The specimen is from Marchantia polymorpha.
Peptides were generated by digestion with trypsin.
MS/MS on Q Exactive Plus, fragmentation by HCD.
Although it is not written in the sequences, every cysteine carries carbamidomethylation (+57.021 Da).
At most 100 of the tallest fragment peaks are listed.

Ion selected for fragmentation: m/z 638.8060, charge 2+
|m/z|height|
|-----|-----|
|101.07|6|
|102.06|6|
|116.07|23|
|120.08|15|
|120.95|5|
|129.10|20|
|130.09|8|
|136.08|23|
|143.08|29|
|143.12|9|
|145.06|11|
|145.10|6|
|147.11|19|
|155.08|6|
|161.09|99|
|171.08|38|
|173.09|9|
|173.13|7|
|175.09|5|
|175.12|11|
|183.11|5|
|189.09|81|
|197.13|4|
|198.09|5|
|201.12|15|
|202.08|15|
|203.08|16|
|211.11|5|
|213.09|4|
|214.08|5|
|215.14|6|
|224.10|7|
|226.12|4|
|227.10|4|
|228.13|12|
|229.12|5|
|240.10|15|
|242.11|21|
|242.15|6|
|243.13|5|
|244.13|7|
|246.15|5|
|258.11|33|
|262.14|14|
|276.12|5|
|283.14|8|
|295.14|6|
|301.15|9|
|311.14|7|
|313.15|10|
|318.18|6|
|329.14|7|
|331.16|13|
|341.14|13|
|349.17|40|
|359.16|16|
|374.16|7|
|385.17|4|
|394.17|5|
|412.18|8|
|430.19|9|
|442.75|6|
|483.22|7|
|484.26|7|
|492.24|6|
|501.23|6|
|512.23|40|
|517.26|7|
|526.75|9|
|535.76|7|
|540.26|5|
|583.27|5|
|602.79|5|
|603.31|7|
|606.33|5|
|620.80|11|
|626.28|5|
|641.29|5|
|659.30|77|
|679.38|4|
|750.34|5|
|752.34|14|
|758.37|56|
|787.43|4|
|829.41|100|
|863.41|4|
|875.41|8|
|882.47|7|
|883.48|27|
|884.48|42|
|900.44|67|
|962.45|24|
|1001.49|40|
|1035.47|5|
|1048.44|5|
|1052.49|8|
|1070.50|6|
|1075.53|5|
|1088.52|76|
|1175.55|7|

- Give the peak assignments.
  147.11 is y(1); 262.14 is y(2); 349.17 is y(3); 512.23 is y(4); 659.30 is y(5); 758.37 is y(6); 829.41 is y(7); 900.44 is y(8); 1001.49 is y(9); 1088.52 is y(10); 1175.55 is y(11); 189.09 is b(2); 276.12 is b(3); 129.10 is y(1)-H2O; 130.09 is y(1)-NH3; 244.13 is y(2)-H2O; 331.16 is y(3)-H2O; 641.29 is y(5)-H2O; 492.24 is y(9)-H2O 2+; 535.76 is y(10)-H2O 2+; 171.08 is b(2)-H2O; 258.11 is b(3)-H2O; 359.16 is b(4)-H2O; 430.19 is b(5)-H2O; 501.23 is b(6)-H2O; 161.09 is a(2); 143.08 is int. AA; 145.10 is int. TA-CO; 155.08 is int. TA-H2O; 173.09 is int. TA; 242.15 is int. AAV; 283.14 is int. FY-CO; 311.14 is int. FY; 318.18 is int. AVF; 120.08 is immonium F; 136.08 is immonium Y

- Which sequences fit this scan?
  TSSTAAVFYSDK
Conf.: 99%
Other contenders: none in contention

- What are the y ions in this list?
  y1, y2, y3, y4, y5, y6, y7, y8, y9, y10 and y11.

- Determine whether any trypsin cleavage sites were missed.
  None present.

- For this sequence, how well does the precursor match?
  We calculate m/z 638.8064, so the error is -0.7 ppm.